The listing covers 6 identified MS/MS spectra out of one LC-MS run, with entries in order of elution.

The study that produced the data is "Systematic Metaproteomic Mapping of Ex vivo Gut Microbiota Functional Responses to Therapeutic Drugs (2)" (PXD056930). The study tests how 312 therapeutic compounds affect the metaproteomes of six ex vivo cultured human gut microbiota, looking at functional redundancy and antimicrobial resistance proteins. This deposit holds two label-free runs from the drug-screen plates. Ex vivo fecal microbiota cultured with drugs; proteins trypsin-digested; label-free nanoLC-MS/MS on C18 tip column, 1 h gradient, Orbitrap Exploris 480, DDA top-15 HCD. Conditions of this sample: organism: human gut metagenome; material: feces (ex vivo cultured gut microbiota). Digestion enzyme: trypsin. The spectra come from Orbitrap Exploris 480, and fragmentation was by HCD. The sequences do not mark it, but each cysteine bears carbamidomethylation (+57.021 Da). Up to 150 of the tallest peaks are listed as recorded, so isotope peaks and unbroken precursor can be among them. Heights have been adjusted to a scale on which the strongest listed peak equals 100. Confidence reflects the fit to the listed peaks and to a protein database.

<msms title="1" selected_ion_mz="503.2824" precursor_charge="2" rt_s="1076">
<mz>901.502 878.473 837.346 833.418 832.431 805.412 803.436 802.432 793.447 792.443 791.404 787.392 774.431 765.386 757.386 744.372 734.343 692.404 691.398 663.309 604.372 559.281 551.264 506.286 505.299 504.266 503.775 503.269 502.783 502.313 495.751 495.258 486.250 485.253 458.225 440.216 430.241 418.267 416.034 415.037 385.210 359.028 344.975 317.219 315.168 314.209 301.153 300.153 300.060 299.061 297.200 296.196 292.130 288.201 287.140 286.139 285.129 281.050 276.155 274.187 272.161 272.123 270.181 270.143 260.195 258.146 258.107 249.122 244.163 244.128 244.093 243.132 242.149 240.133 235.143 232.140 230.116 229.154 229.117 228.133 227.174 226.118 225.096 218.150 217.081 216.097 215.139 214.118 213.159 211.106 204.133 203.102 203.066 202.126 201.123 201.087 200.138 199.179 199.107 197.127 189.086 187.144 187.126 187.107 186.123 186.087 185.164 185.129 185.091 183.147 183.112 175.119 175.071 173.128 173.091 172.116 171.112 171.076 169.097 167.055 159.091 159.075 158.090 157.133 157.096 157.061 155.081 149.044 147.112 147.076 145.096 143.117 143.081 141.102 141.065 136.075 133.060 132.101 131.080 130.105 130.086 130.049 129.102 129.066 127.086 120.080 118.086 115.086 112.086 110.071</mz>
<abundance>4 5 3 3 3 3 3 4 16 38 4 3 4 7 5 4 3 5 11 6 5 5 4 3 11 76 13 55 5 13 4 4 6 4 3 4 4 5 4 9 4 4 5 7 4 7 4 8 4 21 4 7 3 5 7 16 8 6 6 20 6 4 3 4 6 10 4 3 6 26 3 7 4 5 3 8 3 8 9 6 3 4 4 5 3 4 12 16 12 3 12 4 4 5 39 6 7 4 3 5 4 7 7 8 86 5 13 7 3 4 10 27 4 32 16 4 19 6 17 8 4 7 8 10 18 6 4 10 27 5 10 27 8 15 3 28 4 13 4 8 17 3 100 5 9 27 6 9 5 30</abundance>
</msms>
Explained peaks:
147.112  y1 +K
204.133  y2 +G
317.219  y3 +L
418.267  y4 +T
505.299  y5 +S
604.372  y6 +V
691.398  y7 +S
792.443  y8 +T
214.118  b2 +NV
315.168  b3 +T
802.432  b8
129.102  y1-H2O
130.086  y1-NH3
187.107  y2-NH3
774.431  y8-H2O
186.123  a2
272.161  int. TLG
130.105  y1-H2O isotope
187.126  a2 isotope
692.404  y7 isotope
793.447  y8 isotope
803.436  b8 isotope
Peptide: NVTSVSTLGK
How sure: secure, 99%
Mods: none; Chemical formula: C42H76N12O16; Precursor error: +0.0 ppm; Precursor neutral mass: 1004.550 Da; Residues whose order the peaks leave open: N1-V2

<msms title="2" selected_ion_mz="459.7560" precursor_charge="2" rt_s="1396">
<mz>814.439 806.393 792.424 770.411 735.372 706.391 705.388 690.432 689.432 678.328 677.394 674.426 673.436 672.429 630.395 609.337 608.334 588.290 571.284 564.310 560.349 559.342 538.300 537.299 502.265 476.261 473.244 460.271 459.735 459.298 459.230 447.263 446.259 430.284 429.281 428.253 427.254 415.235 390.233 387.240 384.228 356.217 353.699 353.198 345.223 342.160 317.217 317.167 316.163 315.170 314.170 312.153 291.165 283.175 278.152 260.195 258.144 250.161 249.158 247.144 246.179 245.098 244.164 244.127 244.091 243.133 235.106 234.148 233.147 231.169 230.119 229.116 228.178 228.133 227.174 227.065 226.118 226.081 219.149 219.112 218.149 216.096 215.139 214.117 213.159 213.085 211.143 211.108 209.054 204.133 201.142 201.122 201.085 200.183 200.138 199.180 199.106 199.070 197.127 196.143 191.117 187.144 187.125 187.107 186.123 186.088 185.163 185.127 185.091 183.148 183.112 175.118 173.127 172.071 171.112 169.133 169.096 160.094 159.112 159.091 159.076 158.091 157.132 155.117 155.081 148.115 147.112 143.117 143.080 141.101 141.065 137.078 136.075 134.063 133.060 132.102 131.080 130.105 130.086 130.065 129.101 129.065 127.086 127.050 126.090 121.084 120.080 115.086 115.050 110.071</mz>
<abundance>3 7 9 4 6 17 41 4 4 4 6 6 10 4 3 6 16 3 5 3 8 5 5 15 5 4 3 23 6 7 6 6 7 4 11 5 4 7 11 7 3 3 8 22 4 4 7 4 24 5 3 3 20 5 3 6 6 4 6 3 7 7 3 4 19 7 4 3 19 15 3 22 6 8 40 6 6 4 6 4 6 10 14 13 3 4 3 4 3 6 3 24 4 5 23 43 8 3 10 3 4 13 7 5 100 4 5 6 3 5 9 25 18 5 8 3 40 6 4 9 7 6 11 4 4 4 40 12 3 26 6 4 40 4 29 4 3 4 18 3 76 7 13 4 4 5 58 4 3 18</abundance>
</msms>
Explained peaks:
147.112  y1 +K
204.133  y2 +G
291.165  y3 +S
390.233  y4 +V
537.299  y5 +F
608.334  y6 +A
705.388  y7 +P
353.198  y7^2
214.117  b2 +NV
129.101  y1-H2O
130.086  y1-NH3
187.107  y2-NH3
186.123  a2
283.175  a3
226.118  int. VSG-H2O
244.127  int. VSG
316.163  int. PAF
415.235  int. VPAF
502.265  int. PAFVS
120.080  immonium F
121.084  immonium F isotope
130.105  y1-H2O isotope
148.115  y1 isotope
187.125  a2 isotope
317.167  int. PAF isotope
353.699  y7^2 isotope
538.300  y5 isotope
609.337  y6 isotope
706.391  y7 isotope
Peptide: NVPAFVSGK
How sure: secure, 99%
Mods: none; Chemical formula: C42H67N11O12; Precursor error: +0.4 ppm; Precursor neutral mass: 917.497 Da; Residues whose order the peaks leave open: N1-V2

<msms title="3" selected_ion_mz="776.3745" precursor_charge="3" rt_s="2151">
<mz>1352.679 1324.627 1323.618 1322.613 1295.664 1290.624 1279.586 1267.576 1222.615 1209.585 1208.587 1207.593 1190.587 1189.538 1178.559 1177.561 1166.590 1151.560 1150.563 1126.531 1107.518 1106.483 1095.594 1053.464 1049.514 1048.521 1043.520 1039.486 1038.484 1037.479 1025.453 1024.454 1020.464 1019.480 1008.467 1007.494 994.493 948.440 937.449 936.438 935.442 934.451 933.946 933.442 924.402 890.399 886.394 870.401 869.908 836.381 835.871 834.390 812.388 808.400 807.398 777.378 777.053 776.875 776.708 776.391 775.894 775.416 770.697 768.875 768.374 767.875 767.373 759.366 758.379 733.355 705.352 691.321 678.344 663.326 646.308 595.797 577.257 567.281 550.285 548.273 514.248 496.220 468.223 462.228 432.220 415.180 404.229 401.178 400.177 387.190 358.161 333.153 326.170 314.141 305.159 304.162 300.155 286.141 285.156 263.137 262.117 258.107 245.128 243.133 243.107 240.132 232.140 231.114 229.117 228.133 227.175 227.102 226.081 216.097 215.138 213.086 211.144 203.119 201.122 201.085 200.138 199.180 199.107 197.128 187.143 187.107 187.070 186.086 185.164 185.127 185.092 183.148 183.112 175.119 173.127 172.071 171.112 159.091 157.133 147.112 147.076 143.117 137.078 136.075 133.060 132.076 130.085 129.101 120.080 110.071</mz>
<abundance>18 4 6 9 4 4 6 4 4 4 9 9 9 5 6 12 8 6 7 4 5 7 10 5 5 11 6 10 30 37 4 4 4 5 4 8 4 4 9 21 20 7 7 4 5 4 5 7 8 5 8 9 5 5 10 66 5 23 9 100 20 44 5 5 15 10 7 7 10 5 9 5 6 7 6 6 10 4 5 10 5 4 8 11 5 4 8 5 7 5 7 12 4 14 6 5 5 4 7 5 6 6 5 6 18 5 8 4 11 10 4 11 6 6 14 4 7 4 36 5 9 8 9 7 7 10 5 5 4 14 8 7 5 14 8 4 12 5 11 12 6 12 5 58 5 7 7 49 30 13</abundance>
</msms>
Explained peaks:
175.119  y1 +R
232.140  y2 +G
462.228  y4 +TE
577.257  y5 +D
705.352  y6 +K
834.390  y7 +E
935.442  y8 +T
468.223  y8^2
1048.521  y9 +I
1177.561  y10 +E
1290.624  y11 +I
812.388  y14^2 +GEF
869.908  y15^2 +N(+0.98)
933.946  y16^2 +K
1007.494  y17^2 +F
243.107  b2 +NQ
314.141  b3 +A
890.399  b8
1037.479  b9 +F
1150.563  b10 +I
1279.586  b11 +E
933.442  b16^2
226.081  b2-NH3
770.697  p-NH3^3
120.080  immonium F
934.451  y16^2 isotope
936.438  y8 isotope
937.449  y8 2nd isotope
1038.484  b9 isotope
1039.486  b9 2nd isotope
1151.560  b10 isotope
1178.559  y10 isotope
Peptide: NQAFKN(+0.98)GEFIEITEKDTEGR
How sure: secure, 98%
Mods: deamidation on N6; Chemical formula: C100H155N27O37; Precursor error: -2.6 ppm; Precursor neutral mass: 2326.102 Da; Residues whose order the peaks leave open: N1-Q2, G7-E8, T17-E18

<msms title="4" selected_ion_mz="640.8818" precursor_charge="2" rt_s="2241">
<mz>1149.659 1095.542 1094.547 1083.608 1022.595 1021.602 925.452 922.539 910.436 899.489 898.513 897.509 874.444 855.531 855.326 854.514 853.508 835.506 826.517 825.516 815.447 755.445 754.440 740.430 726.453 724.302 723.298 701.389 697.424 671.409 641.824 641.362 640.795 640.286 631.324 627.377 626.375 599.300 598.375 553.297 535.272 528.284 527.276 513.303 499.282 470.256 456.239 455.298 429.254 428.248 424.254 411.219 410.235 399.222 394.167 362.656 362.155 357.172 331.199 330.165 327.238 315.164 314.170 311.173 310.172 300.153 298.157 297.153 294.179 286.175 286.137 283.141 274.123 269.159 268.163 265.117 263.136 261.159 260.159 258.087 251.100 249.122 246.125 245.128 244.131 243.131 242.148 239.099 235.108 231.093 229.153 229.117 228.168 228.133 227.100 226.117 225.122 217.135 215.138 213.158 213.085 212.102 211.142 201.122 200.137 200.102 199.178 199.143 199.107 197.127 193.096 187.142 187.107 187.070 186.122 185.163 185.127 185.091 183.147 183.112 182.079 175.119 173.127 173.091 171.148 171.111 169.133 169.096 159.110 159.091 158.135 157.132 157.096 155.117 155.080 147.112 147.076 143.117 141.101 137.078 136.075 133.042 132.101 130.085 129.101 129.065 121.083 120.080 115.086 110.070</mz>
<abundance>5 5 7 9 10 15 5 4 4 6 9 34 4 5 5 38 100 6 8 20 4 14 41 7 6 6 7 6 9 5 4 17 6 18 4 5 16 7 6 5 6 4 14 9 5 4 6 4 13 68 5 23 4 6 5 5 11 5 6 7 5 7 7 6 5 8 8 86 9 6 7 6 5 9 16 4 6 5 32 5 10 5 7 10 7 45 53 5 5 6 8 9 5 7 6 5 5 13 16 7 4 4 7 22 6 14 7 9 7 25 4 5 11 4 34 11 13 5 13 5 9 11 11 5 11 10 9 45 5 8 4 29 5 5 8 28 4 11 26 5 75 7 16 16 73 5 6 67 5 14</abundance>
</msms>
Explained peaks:
132.101  y1 +I
260.159  y2 +Q
331.199  y3 +A
428.248  y4 +P
228.168  b2 +KV
327.238  b3 +V
513.303  b5 +AD
626.375  b6 +I
697.424  b7 +A
754.440  b8 +G
853.508  b9 +V
1021.602  b11 +PA
1149.659  b12 +Q
242.148  y2-H2O
243.131  y2-NH3
314.170  y3-NH3
410.235  y4-H2O
411.219  y4-NH3
211.142  b2-NH3
835.506  b9-H2O
726.453  a8
825.516  a9
228.133  int. AGV
268.163  int. VPA
286.137  int. VAD
297.153  int. PAQ
300.153  int. ADI
399.222  int. VADI
298.157  int. PAQ isotope
429.254  y4 isotope
627.377  b6 isotope
755.445  b8 isotope
826.517  a9 isotope
854.514  b9 isotope
Peptide: KVVADIAGVPAQI
How sure: secure, 99%
Mods: none; Chemical formula: C58H101N15O17; Precursor error: -0.7 ppm; Precursor neutral mass: 1279.749 Da; Residues whose order the peaks leave open: K1-V2, A4-D5

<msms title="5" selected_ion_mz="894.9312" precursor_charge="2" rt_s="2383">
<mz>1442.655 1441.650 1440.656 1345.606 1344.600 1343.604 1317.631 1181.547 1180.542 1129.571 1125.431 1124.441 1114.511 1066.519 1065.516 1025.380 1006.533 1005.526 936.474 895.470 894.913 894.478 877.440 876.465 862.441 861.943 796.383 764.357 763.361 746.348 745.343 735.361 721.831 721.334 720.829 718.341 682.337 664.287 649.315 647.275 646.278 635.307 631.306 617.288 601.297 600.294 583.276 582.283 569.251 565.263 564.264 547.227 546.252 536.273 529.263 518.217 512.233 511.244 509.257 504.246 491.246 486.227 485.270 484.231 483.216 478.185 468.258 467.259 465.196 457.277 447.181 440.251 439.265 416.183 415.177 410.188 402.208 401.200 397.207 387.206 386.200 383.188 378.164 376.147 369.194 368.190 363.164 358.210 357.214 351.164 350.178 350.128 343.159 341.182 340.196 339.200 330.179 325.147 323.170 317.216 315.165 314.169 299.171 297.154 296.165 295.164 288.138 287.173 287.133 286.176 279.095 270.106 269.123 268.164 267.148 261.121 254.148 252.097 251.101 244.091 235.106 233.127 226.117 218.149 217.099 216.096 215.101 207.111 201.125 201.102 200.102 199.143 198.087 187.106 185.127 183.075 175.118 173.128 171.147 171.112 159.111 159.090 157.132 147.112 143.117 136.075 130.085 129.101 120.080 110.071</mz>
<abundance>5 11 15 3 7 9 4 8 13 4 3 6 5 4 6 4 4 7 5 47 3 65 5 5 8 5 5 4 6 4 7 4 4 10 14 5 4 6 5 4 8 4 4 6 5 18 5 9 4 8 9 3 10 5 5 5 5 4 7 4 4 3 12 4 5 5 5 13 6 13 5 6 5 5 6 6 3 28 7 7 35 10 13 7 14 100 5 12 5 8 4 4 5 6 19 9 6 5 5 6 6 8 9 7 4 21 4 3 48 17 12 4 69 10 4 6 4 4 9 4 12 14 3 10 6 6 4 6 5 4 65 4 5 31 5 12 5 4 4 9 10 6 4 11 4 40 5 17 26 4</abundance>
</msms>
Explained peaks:
147.112  y1 +K
218.149  y2 +A
317.216  y3 +V
936.474  y8
1065.516  y9 +E
1180.542  y10 +D
1343.604  y11 +Y
1440.656  y12 +P
720.829  y12^2
235.106  b2 +FS
129.101  y1-H2O
130.085  y1-NH3
201.125  y2-NH3
330.179  b3-H2O
207.111  a2
120.080  immonium F
136.075  immonium Y
721.334  y12^2 isotope
721.831  y12^2 2nd isotope
1066.519  y9 isotope
1181.547  y10 isotope
1344.600  y11 isotope
1345.606  y11 2nd isotope
1441.650  y12 isotope
1442.655  y12 2nd isotope
Peptide: FSLPYDEDQYNVVAK picked at isotope +1
How sure: secure, 99%
Mods: none; Chemical formula: C82H118N18O27; Precursor neutral mass: 1787.848 Da (M+1 peak); Residues whose order the peaks leave open: F1-S2, D8-V12

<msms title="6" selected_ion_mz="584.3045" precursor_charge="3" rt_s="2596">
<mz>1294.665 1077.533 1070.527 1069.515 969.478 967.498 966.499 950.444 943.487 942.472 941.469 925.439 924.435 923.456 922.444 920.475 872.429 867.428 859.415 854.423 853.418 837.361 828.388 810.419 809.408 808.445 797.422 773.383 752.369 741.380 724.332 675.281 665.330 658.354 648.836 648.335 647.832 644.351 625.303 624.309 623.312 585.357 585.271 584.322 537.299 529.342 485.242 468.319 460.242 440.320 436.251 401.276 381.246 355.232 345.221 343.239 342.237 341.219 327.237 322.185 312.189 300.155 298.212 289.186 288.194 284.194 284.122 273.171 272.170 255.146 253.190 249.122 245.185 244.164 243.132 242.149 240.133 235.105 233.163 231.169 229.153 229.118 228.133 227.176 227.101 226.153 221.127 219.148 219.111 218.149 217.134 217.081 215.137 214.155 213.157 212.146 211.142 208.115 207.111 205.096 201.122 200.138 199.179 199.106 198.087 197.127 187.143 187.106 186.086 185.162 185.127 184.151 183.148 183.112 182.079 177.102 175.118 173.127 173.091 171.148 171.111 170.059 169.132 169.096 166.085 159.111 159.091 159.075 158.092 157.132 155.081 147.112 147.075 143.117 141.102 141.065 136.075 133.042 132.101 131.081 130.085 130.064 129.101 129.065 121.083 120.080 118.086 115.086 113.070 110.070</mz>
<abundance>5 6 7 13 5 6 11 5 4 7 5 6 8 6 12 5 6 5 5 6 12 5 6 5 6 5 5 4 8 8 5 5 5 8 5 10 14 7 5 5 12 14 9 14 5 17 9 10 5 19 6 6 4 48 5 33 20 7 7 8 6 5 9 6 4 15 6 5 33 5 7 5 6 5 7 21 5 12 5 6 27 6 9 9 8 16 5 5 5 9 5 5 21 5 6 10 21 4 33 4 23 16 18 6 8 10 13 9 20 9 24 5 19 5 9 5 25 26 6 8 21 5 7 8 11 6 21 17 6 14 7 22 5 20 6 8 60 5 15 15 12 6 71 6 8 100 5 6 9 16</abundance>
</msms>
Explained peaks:
147.112  y1 +K
218.149  y2 +A
289.186  y3 +A
436.251  y4 +F
922.444  y8
1069.515  y9 +F
1294.665  y11 +PK
647.832  y11^2
159.075  b2 +GT
129.101  y1-H2O
130.085  y1-NH3
200.138  y2-H2O
201.122  y2-NH3
141.065  b2-H2O
198.087  b3-H2O
941.469  b9-NH3
131.081  a2
120.080  immonium F
121.083  immonium F isotope
648.335  y11^2 isotope
648.836  y11^2 2nd isotope
1070.527  y9 isotope
Peptide: GTGQLPKFEEDLFAAK
How sure: secure, 98%
Mods: none; Chemical formula: C80H123N19O25; Precursor error: -1.2 ppm; Precursor neutral mass: 1749.892 Da; Residues whose order the peaks leave open: G1-T2, G3-L5, P6-K7, E9-L12